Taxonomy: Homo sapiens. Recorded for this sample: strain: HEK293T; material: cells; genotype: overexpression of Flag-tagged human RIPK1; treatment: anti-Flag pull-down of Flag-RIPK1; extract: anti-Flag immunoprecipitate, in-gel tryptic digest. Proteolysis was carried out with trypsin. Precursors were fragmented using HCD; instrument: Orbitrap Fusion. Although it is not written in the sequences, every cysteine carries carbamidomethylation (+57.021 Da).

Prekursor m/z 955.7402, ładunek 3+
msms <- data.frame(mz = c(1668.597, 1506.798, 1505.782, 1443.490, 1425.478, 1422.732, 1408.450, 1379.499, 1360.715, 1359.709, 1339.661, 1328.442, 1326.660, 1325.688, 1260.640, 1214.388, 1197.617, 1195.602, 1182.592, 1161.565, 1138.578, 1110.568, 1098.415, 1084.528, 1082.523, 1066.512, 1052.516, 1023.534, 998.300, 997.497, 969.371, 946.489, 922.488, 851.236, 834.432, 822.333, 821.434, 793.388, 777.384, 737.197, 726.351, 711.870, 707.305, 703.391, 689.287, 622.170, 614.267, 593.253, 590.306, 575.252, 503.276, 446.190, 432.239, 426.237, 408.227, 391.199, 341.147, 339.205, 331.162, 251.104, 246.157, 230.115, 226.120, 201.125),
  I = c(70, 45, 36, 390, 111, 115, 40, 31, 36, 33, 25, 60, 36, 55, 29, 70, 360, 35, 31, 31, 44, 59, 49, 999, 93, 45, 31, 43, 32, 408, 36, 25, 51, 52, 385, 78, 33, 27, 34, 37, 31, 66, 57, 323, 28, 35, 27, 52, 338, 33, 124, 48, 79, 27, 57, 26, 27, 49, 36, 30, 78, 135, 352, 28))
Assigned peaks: 201.125 -> internal IS, 226.120 -> internal PQ, 230.115 -> b2, 246.157 -> y2, 251.104 -> internal SY, 331.162 -> b3, 339.205 -> internal PQI, 341.147 -> internal DPQ, 426.237 -> internal PQIS, 432.239 -> y3, 446.190 -> b4, 503.276 -> y4, 575.252 -> b5-H2O, 590.306 -> y5, 593.253 -> b5, 689.287 -> b6-H2O, 703.391 -> y6, 707.305 -> b6, 711.870 -> y12²⁺, 822.333 -> b7, 834.432 -> y7, 969.371 -> b8, 997.497 -> y8, 1066.512 -> y9-H2O, 1084.528 -> y9, 1098.415 -> b9, 1197.617 -> y10, 1325.688 -> y11, 1328.442 -> b11, 1379.499 -> b12-CH4SO, 1422.732 -> y12, 1425.478 -> b12-H2O, 1443.490 -> b12, 1668.597 -> b14
Call: TQTDFNDM[Oxidation]EDDDPQISYMISAWAR
Probability correct: 0.99
Modifications: oxidation on M8
Monoisotopic mass: 2864.1905 Da
Mass error: +2.9 ppm
Explained intensity: 81%
Backbone bonds with an ion: 20 of 23
Protein match: Importin-5 (IPO5, O00410)
Organism: Homo sapiens
Measured neutral mass: 2864.199 Da